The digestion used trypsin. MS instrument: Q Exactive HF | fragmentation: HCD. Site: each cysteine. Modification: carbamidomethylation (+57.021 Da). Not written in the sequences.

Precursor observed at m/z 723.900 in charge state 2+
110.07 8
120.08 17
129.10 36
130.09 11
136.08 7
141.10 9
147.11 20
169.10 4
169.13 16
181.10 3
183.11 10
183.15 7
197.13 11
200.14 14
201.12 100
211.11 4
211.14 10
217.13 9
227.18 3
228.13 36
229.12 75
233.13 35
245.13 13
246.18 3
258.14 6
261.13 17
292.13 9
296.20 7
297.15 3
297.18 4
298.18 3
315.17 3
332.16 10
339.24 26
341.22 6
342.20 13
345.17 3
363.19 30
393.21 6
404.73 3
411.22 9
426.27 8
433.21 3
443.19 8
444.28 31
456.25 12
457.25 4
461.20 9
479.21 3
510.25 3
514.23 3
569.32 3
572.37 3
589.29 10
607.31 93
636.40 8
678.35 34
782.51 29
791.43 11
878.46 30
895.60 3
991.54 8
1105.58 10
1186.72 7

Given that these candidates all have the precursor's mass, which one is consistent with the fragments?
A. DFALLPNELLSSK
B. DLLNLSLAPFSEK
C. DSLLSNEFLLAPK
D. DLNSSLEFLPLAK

B, that is, DLLNLSLAPFSEK. Compare the matched b and y ions: 1 for A, 13 for B, 1 for C and 2 for D.

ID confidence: 0.99
Explained peaks: [(120.08, "immonium F"), (129.10, "y1-H2O"), (130.09, "y1-NH3"), (141.10, "internal AP-CO"), (147.11, "y1"), (169.10, "internal AP"), (200.14, "internal LN-CO"), (201.12, "a2"), (211.11, "b2-H2O"), (217.13, "internal PF-CO"), (227.18, "internal LL"), (228.13, "internal LN"), (229.12, "b2"), (245.13, "internal PF"), (258.14, "y2-H2O"), (315.17, "internal NLS"), (332.16, "internal PFS"), (341.22, "internal LLN"), (342.20, "b3"), (345.17, "y3-H2O"), (363.19, "y3"), (456.25, "b4"), (461.20, "internal PFSE"), (510.25, "y4"), (569.32, "b5"), (589.29, "y5-H2O"), (607.31, "y5"), (678.35, "y6"), (791.43, "y7"), (878.46, "y8"), (991.54, "y9"), (1105.58, "y10")]